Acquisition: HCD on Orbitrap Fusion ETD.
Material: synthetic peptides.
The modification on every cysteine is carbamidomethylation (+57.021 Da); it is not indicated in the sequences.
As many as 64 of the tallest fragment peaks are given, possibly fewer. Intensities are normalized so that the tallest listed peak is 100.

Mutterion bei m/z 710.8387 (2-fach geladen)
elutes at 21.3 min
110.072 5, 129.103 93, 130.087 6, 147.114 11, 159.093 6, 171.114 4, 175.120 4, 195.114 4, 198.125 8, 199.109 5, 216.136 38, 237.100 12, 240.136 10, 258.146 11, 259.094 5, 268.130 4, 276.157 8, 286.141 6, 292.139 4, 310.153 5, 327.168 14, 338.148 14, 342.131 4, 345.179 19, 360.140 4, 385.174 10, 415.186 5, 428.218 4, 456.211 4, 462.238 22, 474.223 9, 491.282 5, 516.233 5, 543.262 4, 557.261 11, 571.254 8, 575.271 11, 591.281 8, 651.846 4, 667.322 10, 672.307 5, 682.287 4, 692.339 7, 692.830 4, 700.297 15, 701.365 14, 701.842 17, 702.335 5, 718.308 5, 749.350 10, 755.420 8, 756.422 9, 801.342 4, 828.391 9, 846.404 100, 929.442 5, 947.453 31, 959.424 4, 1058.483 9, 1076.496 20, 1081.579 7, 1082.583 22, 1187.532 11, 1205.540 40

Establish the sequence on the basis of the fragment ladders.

The precursor at m/z 710.8387 with charge 2+ has a neutral mass of 1419.663 Da.

Here is the y series, read from the C-terminus and starting from water plus a proton (19.018):
y1 147.114: +128.096 = K
y2 276.157: +129.043 = E
y3 462.238: +186.081 = W
y4 591.281: +129.043 = E
y6 749.350: +158.069 = a gap (could be A + S, or G + T, in either order)
y7 846.404: +97.054 = P
y8 947.453: +101.049 = T
y9 1076.496: +129.043 = E
y10 1205.540: +129.044 = E
The last y ion falls 215.13 short of MH+, which corresponds to a gap (could be K + S, in either order)

b ladder as read from the N-terminus, with a proton (1.007) as the base:
b2 216.136: +215.129 = a gap (could be K + S, in either order)
b3 345.179: +129.043 = E
b4 474.223: +129.044 = E
b5 575.271: +101.048 = T

The steps fix [215.129]EETP[158.069]EWEK, where a mass stands for residues that they leave open.

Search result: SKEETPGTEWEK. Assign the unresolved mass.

The gap of 215.129 is SK, calculated 215.127.
The gap of 158.069 is GT, calculated 158.069.
Whole peptide: calculated 1419.652 Da, measured 1419.663.

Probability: 0.99
Ions assigned: 147.114 y1; 276.157 y2; 462.238 y3; 591.281 y4; 749.350 y6; 846.404 y7; 947.453 y8; 1076.496 y9; 1205.540 y10; 667.322 y11^2; 216.136 b2; 345.179 b3; 474.223 b4; 575.271 b5; 129.103 y1-18; 130.087 y1-17; 258.146 y2-18; 828.391 y7-18; 929.442 y8-18; 1058.483 y9-18; 1187.532 y10-18; 198.125 b2-18; 199.109 b2-17; 327.168 b3-18; 456.211 b4-18; 557.261 b5-18; 259.094 int(EE); 342.131 int(EET-18); 360.140 int(EET); 385.174 int(ETPG); 571.254 int(PGTEW); 700.297 int(PGTEWE); 159.093 imm. W